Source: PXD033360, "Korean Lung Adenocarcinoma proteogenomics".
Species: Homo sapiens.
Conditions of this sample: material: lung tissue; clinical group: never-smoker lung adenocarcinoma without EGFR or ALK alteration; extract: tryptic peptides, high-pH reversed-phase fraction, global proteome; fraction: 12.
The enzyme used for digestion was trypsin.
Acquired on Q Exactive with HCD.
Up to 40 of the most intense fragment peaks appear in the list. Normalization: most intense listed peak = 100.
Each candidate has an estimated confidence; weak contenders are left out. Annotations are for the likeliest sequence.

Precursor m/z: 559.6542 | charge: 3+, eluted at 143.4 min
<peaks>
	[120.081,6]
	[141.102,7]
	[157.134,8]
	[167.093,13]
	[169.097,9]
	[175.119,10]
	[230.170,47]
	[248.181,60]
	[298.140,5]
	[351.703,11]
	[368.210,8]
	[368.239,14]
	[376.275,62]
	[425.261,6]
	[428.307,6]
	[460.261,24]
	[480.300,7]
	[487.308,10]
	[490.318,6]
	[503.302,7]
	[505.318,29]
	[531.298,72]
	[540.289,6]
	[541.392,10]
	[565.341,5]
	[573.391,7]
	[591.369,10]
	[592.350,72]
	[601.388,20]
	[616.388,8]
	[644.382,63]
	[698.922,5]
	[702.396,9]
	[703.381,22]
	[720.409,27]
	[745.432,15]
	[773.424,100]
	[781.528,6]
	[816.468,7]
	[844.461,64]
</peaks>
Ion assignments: y1 +K[TMT6plex] (376.275), y2 +E (505.318), y3 +S (592.350), y4 +Q (720.409), b2 +[TMT6plex]-TE (460.261), b3 +A (531.298), b4 +L (644.382), b5 +E (773.424), b6 +A (844.461), y2-H2O (487.308), y4-H2O (702.396), y4-NH3 (703.381), y4-H2O(2+) (351.703), y5-NH3 (816.468), a3 (503.302), a4 (616.388), a5 (745.432), whole tag (230.170)
Putative peptide: [TMT6plex]-TEALEALQSEK[TMT6plex]
Certainty: very strong, 99%
Next best: none in contention
Elemental formula: C67[13C]8H127N15[15N]2O25
Mass error: +0.6 ppm
Backbone bonds with an ion: 9 of 10
Protein match: Golgin subfamily A member 5 (GOLGA5, Q8TBA6)
Residues: 319-329
Neutral mass: 1675.941 Da
Order not shown by the fragments: T1-E2